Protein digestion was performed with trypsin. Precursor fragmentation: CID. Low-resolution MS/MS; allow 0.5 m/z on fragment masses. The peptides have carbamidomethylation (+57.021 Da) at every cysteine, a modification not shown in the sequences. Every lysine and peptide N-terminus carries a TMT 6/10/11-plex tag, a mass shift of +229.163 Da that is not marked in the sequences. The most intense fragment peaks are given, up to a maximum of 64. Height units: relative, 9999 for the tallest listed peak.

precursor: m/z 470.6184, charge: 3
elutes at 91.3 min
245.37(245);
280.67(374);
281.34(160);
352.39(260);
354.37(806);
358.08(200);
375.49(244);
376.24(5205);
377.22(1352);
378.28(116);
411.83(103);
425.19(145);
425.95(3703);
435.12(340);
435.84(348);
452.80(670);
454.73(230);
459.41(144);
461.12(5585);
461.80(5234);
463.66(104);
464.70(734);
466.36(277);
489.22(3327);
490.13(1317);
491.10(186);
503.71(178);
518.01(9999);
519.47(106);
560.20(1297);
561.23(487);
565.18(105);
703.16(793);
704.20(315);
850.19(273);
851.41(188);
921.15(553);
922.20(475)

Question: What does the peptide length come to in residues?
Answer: It contains 9 residues.

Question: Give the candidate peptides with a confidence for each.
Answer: SSGELFAIK
Reliability: confident, 99%

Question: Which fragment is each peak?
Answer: 280.67 [y3(2+)], 354.37 [y4(2+)], 376.24 [y1], 377.22 [y1+i], 425.95 [b6(2+)], 461.12 [b3 or b7(2+)], 489.22 [y2], 490.13 [y2+i], 518.01 [b8(2+)], 560.20 [y3], 561.23 [y3+i], 703.16 [b5], 704.20 [b5+i], 850.19 [b6]